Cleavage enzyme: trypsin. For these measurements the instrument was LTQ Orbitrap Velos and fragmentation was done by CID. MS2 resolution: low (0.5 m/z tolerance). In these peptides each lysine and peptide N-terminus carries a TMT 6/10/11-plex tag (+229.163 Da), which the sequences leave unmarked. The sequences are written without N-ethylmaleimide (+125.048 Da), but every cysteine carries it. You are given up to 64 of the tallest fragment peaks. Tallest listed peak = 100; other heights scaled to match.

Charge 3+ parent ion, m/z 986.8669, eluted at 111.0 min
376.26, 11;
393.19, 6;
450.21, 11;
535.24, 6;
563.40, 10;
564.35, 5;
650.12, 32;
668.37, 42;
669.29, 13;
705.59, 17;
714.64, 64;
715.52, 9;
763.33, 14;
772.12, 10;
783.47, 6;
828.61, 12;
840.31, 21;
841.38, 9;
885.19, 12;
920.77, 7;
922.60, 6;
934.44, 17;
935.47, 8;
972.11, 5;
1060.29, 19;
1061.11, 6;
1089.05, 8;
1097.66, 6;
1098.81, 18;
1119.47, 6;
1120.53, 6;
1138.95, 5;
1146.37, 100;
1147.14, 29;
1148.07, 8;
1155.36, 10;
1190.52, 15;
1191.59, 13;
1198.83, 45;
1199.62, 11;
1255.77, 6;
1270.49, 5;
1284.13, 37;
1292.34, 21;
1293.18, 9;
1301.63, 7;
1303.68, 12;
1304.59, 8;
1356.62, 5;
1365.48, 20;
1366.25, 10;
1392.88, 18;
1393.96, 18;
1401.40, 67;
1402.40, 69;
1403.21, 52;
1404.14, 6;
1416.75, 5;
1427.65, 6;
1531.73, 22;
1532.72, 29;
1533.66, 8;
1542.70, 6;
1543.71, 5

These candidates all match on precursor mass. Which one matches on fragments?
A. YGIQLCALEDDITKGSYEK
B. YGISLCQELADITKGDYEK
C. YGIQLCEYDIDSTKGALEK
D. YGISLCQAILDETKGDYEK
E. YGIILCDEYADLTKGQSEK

D, which is YGISLCQAILDETKGDYEK.

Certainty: 99%
Peak labels: y1+ = 376.26, b1+ = 393.19, b2+ = 450.21, a3+ = 535.24, y7++ or b4+ = 650.12, y3+ = 668.37, y3+ isotope = 669.29, y8++ = 714.64, b5+ = 763.33, y9++ = 772.12, y4+ = 783.47, y10++ = 828.61, y5+ = 840.31, y5+ isotope = 841.38, y11++ = 885.19, b14++ = 1060.29, b15++ = 1089.05, y14++ = 1098.81, b7+ = 1119.47, b16++ = 1146.37, y15++ = 1155.36, b8+ = 1190.52, b8+ isotope = 1191.59, y16++ = 1198.83, y18++ = 1284.13, b18++ = 1292.34, b9+ = 1303.68, b9+ isotope = 1304.59, b10+ = 1416.75, y8+ = 1427.65, b11+ = 1531.73, y9+ = 1542.70, y9+ isotope = 1543.71